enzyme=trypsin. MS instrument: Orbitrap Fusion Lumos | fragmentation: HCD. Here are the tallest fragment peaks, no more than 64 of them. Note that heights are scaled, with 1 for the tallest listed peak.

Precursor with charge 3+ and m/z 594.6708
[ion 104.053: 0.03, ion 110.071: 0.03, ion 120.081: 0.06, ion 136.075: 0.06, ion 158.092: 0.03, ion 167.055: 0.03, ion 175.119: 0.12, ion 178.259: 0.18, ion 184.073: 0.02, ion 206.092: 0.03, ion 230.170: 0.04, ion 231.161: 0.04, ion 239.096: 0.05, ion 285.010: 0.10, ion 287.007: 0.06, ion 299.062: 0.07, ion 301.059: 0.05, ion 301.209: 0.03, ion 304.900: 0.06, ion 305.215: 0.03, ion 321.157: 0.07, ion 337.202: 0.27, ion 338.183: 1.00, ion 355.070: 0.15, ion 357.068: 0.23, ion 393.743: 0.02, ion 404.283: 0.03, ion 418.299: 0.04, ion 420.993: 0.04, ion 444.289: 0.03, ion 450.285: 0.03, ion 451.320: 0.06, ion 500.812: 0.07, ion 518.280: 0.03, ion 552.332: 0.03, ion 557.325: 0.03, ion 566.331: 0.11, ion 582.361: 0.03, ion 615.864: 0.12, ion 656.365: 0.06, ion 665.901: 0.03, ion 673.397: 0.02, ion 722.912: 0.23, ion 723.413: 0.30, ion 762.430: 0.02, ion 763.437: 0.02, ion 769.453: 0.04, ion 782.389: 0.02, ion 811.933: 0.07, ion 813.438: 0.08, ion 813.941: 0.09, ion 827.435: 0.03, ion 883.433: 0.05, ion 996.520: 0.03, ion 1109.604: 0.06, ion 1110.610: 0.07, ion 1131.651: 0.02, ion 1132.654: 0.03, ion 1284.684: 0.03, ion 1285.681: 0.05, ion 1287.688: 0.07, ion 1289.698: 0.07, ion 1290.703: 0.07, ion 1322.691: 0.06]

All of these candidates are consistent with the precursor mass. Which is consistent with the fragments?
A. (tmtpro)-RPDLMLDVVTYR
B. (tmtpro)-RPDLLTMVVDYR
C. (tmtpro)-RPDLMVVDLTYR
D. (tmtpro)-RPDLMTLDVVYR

Option B. The b and y ions that match come to 9 for A, 16 for B, 9 for C and 11 for D.

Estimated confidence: 99%
Fragment ions: 104.053 is Imm-M, 136.075 is Imm-Y, 158.092 is y1-NH3, 175.119 is y1, 231.161 is b1²⁺, 305.215 is cleaved tag, 321.157 is y2-NH3, 337.202 is b3²⁺, 338.183 is y2, 393.743 is b4²⁺, 450.285 is b5²⁺, 500.812 is b6²⁺, 557.325 is b7-H2O²⁺, 566.331 is b7²⁺, 615.864 is b8²⁺, 656.365 is b3-NH3, 673.397 is b3, 722.912 is b10²⁺, 723.413 is b10²⁺ iso1, 769.453 is b4-NH3, 782.389 is y6, 883.433 is y7, 996.520 is y8, 1109.604 is y9, 1110.610 is y9 iso1, 1131.651 is b7, 1132.654 is b7 iso1